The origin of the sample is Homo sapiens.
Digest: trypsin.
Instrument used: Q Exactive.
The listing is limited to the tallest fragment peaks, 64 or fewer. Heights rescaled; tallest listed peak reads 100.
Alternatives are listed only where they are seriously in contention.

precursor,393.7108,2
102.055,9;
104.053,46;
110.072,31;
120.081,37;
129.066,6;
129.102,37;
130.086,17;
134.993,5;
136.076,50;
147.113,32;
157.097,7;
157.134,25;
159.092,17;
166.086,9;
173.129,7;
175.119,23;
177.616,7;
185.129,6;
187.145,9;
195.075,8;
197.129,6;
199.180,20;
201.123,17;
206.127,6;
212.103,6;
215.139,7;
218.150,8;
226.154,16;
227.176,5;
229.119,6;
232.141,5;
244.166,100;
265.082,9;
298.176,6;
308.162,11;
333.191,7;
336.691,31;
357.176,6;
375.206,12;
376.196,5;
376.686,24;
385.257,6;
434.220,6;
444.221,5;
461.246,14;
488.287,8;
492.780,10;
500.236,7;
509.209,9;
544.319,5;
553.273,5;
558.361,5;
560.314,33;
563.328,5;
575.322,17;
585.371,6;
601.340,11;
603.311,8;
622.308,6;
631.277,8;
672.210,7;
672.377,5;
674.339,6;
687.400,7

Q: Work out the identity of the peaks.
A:
imm M	104.05
y1-H2O	129.10
y1-NH3	130.09
y1	147.11
b2-NH3	195.08
b2	212.10
y2-H2O	226.15
y2	244.17
internal-PSL	298.18
y6++	336.69
y3	375.21
y4	488.29
y5	575.32
y6	672.38

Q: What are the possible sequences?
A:
  NPSLMPK (prob. 0.99)

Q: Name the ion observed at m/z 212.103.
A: m/z 212.103 is labelled b2, which refers to the first 2 residues (NP), charge 1+.